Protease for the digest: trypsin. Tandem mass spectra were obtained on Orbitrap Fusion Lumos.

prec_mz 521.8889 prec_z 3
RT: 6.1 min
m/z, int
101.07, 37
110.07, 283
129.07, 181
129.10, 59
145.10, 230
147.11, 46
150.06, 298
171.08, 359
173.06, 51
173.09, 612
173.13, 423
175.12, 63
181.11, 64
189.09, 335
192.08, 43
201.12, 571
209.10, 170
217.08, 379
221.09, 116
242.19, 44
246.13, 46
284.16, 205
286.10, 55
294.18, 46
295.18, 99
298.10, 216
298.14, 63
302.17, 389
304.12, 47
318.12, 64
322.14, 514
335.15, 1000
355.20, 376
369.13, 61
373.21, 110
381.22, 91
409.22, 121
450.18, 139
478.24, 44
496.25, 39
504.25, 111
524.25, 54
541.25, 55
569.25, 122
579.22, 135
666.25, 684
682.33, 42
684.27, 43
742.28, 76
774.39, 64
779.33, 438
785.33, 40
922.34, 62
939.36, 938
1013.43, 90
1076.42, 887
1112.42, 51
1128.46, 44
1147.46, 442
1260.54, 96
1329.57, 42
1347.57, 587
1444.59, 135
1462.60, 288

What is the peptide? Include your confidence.
TDSLAHC[Carbamidomethyl]ISEDC[Carbamidomethyl]R
Assignment confidence: 0.99

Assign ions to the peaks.
335.15 is y2; 939.36 is y7; 1076.42 is y8; 666.25 is y5; 1347.57 is y11; 201.12 is int. SL; 1147.46 is y9; 779.33 is y6; 173.13 is int. SL-CO; 217.08 is b2; 189.09 is a2; 1462.60 is y12; 110.07 is imm. H; 209.10 is int. AH; 450.18 is y3; 1444.59 is y12-H2O; 579.22 is y4; 409.22 is int. SLAH; 1260.54 is y10; 318.12 is y2-NH3; 181.11 is int. AH-CO; 175.12 is y1; 922.34 is y7-NH3; 369.13 is int. AHC[Carbamidomethyl]; 286.10 is b3-H2O; 304.12 is b3; 1329.57 is y11-H2O; 785.33 is b7

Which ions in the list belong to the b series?
b2, b3 and b7.